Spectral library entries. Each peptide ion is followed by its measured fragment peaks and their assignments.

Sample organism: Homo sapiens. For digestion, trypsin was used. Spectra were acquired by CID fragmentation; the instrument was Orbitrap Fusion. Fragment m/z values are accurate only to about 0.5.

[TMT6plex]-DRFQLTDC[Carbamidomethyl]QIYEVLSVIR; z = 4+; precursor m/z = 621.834
288.12 14 y2+
293.05 10
359.31 7
376.19 5
387.17 30 y3+
388.13 5 y3+ isotope
465.39 7
474.24 61 y4+
475.28 12 y4+ isotope
489.66 10 y8++
490.31 5
493.71 10
502.97 36
548.79 4
557.40 38
572.08 4
583.19 4
587.41 52 y5+
588.65 7
595.07 5
598.16 28
599.39 3
600.37 41
601.39 13
603.46 5
605.89 9
607.11 11
608.23 5
609.59 6
611.38 4
612.91 12
613.52 5
616.07 4
633.45 79 b8++
634.73 6
637.12 7
637.88 5
642.34 4
646.92 4
670.50 5
671.25 100
686.57 24 y6+
687.85 3
694.23 16
697.51 55 b9++
700.17 56
727.29 73
733.08 9
743.87 4
754.16 97 b10++
759.54 4
770.91 21
772.54 4
797.38 4 y7-H2O+
815.45 16 y7+
835.74 20 b11++
848.90 4
896.99 9
900.23 65 b12++
901.67 4
949.69 43 b13++
978.53 24 y8+
979.55 6 y8+ isotope
1040.74 9 b15-H2O++
Assignment confidence: 99%

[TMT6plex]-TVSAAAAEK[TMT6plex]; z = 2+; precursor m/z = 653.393
230.20 26
248.22 12
287.24 10
331.21 32 b1+
376.29 43 y1+
377.22 6 y1+ isotope
386.42 5
402.39 8 a2+
412.19 6 b2-H2O+
430.28 32 b2+
456.01 5
473.79 6
480.72 13
505.31 25 y2+
517.33 27 b3+
518.08 6
526.82 6
542.07 5
560.41 8 a4+
570.32 19 b4-H2O+
574.51 11
576.21 60 y3+
586.71 5
588.30 38 b4+
599.74 11
620.07 6
621.39 32
622.86 7
627.12 5
630.34 5 y4-NH3+
631.51 43
632.65 10
633.79 6
636.87 5
639.96 10
641.71 11
644.53 100 p-H2O++
647.38 34 y4+
659.39 22 b5+
718.58 29 y5+
730.43 42 b6+
789.41 25 y6+
801.65 31
813.09 13
855.89 22
856.66 11
858.75 6
875.76 5
876.70 76
900.38 10
901.34 8
902.48 5
930.53 41 b8+
948.55 8
975.58 38 y8+
976.82 6
1076.66 25
1112.52 6
1130.61 5
1131.38 7
1147.70 38
1148.63 45
1149.59 26
1150.72 14
Assignment confidence: 99%

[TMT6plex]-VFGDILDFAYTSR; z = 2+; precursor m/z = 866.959
301.16 9 a1+
329.22 20 b1+
376.14 9
476.18 7 b2+
648.35 58 b4+
649.50 30 b4+ isotope
744.38 100 y6+
745.48 51 y6+ isotope
761.34 21 b5+
762.33 10 b5+ isotope
817.32 8
834.51 7
837.08 7
839.12 9
840.33 9
843.14 11
845.30 18
846.28 14
849.80 11
851.04 7
852.33 22
853.14 8
855.30 12
856.30 8
858.20 17 p-H2O++
859.23 12
885.76 7
944.74 10
968.59 7
972.10 10
977.66 7
980.86 11
989.50 77 b7+
990.48 57 b7+ isotope
991.24 10
992.84 11
1004.48 7
1010.93 10
1039.99 8
1047.32 8
1076.02 7
1085.60 41 y9+
1086.59 39
1087.37 10
1105.86 15
1136.68 8 b8+
1177.47 10
1201.93 8
1207.83 12
1208.74 11
1219.35 13
1257.67 13 y11+
1258.61 12 y11+ isotope
1264.08 8
1264.81 7
1371.69 9
1387.69 7 y12-NH3+
1404.61 26 y12+
1405.64 48
1407.51 9
1504.71 8
1575.86 20
1576.77 19
1578.46 7
Assignment confidence: 99%